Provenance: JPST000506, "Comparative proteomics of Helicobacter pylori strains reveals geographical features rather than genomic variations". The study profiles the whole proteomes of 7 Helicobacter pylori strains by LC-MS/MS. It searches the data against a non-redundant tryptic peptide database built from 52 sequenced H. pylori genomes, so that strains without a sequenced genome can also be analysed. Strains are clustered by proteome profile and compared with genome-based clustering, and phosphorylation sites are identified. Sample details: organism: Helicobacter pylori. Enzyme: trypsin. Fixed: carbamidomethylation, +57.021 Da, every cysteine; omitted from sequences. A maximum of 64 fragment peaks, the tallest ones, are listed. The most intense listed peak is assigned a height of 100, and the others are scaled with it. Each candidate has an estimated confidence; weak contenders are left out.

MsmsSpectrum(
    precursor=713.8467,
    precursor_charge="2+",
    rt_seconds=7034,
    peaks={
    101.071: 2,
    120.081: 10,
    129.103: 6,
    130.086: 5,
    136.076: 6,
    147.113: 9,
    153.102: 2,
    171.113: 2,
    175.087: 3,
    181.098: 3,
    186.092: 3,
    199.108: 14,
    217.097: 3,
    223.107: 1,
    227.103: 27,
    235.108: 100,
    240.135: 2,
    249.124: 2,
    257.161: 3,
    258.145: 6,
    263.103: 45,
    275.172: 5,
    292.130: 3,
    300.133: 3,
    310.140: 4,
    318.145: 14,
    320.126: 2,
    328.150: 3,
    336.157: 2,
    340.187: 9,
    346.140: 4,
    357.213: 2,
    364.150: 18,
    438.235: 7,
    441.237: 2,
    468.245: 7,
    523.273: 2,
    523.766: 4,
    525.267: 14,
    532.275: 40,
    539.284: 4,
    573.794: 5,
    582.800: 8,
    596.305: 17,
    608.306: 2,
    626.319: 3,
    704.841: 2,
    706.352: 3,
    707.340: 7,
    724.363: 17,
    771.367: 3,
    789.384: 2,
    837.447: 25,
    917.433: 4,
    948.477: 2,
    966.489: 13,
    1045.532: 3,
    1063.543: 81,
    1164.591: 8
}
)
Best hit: SFENQIIEFDGK 0.65
Labelled peaks:
mz,ion
147.11,y1
1063.54,y9
532.28,y9 2+
235.11,b2
364.15,b3
129.10,y1-H2O
130.09,y1-NH3
1045.53,y9-H2O
523.27,y9-H2O 2+
523.77,y9-NH3 2+
217.10,b2-H2O
346.14,b3-H2O
336.16,a3
704.84,p-H2O 2+
263.10,internal FD
320.13,internal FDG
101.07,imm(Q)
120.08,imm(F)